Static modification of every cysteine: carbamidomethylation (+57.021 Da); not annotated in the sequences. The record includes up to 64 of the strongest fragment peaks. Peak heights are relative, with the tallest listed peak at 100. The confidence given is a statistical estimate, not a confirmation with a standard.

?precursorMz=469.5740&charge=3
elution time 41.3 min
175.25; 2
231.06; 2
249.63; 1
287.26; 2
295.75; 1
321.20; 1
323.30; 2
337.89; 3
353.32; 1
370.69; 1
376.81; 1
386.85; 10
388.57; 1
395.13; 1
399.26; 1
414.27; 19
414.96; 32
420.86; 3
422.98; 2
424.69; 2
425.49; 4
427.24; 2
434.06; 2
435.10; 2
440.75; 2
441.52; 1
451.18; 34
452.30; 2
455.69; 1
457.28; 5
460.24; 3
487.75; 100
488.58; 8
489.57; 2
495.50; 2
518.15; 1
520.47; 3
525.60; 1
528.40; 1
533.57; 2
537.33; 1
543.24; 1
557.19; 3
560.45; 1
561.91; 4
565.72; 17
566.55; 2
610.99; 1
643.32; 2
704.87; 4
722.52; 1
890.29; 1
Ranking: {"EFGVFSELVSHR": "99%"}
PTMs: none
Chemical formula: C64H95N17O19
Share of listed intensity explained: 45%
Bonds covered: 3 of 11
From protein: GMP synthase [glutamine-hydrolyzing] (guaA, A0A2T5IMV0)
Precursor neutral mass: 1405.700 Da
Labelled peaks:
ion	m/z
y8++	487.75
y7++	414.27
y10++	565.72

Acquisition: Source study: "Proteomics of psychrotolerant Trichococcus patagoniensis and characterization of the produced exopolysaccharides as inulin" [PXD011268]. This sample is of Trichococcus patagoniensis origin. Cleaved with trypsin. Mass spectrometer LTQ Orbitrap, fragmentation CID. Low-resolution MS/MS; allow 0.5 m/z on fragment masses.